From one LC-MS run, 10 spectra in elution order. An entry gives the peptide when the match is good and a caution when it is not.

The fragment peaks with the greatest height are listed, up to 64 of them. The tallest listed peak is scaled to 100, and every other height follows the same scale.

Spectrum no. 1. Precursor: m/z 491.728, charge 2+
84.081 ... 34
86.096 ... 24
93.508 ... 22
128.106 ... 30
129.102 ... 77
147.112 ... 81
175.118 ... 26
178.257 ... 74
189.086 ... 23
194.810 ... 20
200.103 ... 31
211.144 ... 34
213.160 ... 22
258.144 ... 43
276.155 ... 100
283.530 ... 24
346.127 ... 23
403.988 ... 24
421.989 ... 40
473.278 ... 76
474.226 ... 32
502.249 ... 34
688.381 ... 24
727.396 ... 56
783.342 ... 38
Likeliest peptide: none found

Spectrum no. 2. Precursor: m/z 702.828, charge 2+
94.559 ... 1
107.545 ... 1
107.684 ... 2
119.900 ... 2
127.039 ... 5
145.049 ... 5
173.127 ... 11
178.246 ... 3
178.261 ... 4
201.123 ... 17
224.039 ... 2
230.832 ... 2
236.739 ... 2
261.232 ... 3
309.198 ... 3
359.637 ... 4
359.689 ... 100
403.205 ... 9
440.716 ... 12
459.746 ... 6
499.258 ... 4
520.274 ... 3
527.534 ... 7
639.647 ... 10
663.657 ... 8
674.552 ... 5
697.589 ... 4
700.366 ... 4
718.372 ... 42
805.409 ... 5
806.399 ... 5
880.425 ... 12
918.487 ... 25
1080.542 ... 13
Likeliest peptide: none found

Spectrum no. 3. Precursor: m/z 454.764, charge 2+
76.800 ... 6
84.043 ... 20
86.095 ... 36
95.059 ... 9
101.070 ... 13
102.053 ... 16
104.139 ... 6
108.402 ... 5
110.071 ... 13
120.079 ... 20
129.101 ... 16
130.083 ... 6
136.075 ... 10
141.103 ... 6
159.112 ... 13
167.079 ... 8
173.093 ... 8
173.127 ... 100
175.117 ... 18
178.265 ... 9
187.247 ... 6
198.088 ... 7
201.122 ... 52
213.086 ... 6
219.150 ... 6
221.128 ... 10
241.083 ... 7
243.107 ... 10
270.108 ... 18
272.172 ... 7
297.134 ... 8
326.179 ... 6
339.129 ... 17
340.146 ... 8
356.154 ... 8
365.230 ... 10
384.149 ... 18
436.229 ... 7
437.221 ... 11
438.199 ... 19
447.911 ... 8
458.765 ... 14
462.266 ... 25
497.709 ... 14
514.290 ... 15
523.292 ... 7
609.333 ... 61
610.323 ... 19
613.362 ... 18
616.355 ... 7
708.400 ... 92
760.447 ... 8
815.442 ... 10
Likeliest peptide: TVVFTSVR
Assignment confidence: 75%
Assigned peaks:
imm. F	120.079
a2	173.127
y1	175.117
b2	201.122
y4	462.266
y5	609.333
y6	708.400

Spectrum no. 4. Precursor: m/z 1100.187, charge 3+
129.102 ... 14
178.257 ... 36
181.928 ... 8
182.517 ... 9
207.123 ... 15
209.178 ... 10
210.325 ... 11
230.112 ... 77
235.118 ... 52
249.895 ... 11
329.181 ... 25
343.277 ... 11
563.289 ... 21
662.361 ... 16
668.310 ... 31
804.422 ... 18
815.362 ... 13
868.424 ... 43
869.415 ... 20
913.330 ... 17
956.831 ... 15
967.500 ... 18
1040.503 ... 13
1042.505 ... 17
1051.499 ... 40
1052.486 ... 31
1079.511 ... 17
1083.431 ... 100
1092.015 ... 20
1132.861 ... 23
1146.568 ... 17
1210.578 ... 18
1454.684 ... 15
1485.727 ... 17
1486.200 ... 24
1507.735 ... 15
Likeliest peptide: TQVPHVYTMSPTKEEMTQNEVSITC[+71.0371]M[+15.9949]VK
Assignment confidence: 90%
Assigned peaks:
y1-H2O	129.102
b2	230.112
b3	329.181
b5	563.289
b6	662.361
y5	668.310
y7-CH4SO	804.422
y7	868.424
y8	967.500
y9-NH3	1079.511
y10	1210.578

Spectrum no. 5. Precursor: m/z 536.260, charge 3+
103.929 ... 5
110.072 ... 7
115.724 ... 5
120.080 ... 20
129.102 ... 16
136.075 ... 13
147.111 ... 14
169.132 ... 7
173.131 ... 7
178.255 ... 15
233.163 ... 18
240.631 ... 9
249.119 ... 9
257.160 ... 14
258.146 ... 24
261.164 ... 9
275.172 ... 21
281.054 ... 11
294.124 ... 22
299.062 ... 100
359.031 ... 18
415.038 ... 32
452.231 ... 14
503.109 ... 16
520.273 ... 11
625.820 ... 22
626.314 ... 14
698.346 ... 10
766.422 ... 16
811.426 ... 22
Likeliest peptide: no reliable match

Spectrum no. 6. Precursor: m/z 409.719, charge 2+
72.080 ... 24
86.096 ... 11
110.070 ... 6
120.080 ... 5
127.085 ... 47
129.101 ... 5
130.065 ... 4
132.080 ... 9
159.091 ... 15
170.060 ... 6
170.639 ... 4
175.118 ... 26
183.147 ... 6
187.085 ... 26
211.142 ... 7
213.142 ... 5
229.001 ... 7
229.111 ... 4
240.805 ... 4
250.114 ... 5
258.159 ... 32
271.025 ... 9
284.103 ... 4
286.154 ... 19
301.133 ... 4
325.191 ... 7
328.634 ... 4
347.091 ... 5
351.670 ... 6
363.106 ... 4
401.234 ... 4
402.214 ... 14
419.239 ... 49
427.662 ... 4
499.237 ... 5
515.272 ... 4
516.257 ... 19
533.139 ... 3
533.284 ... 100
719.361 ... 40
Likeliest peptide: not identified

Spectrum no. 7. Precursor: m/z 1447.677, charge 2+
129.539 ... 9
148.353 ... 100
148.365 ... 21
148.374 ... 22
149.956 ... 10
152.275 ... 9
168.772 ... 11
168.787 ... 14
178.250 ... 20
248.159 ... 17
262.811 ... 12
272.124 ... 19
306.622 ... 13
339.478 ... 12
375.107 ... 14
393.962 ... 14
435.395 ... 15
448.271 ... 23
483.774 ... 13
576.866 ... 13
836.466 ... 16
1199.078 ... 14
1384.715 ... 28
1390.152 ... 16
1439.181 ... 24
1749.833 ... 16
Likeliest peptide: unknown

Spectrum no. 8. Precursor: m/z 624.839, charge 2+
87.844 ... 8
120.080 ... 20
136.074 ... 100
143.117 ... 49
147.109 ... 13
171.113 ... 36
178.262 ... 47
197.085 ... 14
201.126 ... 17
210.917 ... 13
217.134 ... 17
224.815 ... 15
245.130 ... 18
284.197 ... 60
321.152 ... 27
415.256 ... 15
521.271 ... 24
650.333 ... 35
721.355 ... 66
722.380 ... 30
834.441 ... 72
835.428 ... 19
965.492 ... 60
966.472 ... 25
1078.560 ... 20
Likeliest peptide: GLLMLAELSC[+71.0371]K
Assignment confidence: 90%
Assigned peaks:
a2	143.117
b2	171.113
int LM	245.130
b3	284.197
y4	521.271
y6	721.355
y7	834.441
y8	965.492
y9	1078.560

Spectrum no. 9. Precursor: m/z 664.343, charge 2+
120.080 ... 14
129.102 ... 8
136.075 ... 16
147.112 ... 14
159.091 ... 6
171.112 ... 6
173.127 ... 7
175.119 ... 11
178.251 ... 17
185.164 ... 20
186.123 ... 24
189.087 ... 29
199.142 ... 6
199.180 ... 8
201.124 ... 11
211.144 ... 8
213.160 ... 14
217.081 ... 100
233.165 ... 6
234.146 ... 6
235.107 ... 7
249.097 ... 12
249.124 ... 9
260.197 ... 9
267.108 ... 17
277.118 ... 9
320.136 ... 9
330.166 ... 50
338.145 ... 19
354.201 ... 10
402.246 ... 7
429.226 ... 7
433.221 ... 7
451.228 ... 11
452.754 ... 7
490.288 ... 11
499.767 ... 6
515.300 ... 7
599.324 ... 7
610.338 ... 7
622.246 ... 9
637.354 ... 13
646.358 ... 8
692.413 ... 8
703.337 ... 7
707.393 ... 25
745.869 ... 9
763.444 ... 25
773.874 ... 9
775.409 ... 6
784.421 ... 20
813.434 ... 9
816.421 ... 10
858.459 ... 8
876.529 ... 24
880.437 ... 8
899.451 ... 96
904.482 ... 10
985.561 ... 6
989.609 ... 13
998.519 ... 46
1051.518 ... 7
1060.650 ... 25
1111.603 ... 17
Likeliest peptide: no peptide assigned

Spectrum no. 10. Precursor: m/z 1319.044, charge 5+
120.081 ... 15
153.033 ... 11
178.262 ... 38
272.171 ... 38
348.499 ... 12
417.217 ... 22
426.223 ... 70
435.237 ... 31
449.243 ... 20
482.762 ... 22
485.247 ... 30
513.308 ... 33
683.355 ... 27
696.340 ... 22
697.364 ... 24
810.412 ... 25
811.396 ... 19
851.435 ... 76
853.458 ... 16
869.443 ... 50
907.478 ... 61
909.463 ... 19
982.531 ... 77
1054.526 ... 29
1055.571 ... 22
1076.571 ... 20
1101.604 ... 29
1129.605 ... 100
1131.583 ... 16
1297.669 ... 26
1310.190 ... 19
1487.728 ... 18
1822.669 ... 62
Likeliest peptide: unknown

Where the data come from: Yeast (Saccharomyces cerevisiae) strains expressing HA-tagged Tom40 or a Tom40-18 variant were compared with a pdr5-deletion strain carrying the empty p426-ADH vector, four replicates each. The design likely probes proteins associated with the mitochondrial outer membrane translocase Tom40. The sample: organism: Saccharomyces cerevisiae. Digestion enzyme: trypsin. Ion dissociation was performed by HCD.